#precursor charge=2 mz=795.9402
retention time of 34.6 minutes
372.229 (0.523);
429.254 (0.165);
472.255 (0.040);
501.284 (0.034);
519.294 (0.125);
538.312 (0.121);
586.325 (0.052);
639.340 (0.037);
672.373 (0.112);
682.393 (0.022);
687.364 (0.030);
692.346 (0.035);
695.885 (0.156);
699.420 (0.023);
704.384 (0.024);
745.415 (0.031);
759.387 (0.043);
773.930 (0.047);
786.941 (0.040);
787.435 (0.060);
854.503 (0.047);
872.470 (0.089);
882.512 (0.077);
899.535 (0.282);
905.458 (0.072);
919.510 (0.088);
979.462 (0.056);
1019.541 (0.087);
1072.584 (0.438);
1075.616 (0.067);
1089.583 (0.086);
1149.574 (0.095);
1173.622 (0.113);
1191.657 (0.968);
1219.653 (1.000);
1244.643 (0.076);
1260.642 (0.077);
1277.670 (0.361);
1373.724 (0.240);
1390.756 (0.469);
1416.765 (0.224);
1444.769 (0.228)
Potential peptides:
1) TVISDRPLW[Trp->Kynurenin]FPGAK: good, 90%
Molecular formula: C74H115N19O20 | Calculated monoisotopic mass: 1589.8566 Da | Intensity explained: 81% | Backbone bonds with an ion: 10 of 13 | Precursor neutral mass: 1589.866 Da
Ions assigned:
m/z 372.229: y4
m/z 519.294: y5
m/z 919.510: y8
m/z 1075.616: y9
m/z 538.312: y9++
m/z 1277.670: y11
m/z 639.340: y11++
m/z 1390.756: y12
m/z 695.885: y12++
m/z 745.415: y13++
m/z 672.373: b6
m/z 882.512: b8
m/z 1072.584: b9
m/z 1219.653: b10
m/z 1373.724: b12
m/z 687.364: b12++
m/z 1444.769: b13
m/z 692.346: y6-NH3
m/z 1173.622: y10-NH3
m/z 1260.642: y11-NH3
m/z 1191.657: a10
m/z 1416.765: a13
m/z 786.941: precursor-H2O++
m/z 787.435: precursor-NH3++
m/z 472.255: internal-ISDR

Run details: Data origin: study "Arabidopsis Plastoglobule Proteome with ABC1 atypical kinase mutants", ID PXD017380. Source organism: Arabidopsis thaliana. Experimental condition: strain: Col-0; time: 2.5 weeks growth; medium: soil, 16 hour photoperiod. The digest was prepared with trypsin. Instrument for these spectra: Q Exactive.